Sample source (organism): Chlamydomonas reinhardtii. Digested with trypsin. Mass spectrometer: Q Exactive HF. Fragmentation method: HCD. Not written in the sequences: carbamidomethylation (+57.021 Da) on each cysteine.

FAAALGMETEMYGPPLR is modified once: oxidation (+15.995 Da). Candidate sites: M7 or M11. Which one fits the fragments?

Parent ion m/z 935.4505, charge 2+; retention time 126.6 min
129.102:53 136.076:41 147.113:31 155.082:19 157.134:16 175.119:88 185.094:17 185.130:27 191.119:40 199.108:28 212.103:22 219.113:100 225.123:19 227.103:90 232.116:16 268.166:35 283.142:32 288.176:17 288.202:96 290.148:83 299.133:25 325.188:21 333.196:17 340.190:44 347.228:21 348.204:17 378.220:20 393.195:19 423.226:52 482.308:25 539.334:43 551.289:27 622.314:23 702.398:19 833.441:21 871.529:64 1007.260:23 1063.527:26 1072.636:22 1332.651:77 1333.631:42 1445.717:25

A fit to y7 at 833.441 and y9 at 1063.527 is obtained with M7 and not with M11. The site is M7, and the peptide is written FAAALGM[Oxidation]ETEMYGPPLR.

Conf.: 99%
Matched peaks: y1 +R 175.119, y2 +L 288.202, y4 +PP 482.308, y5 +G 539.334, y6 +Y 702.398, y7 +M 833.441, y9 +TE 1063.527, b2 +FA 219.113, b3 +A 290.148, y13-CH4SO 1445.717, a2 191.119, Y immonium 136.076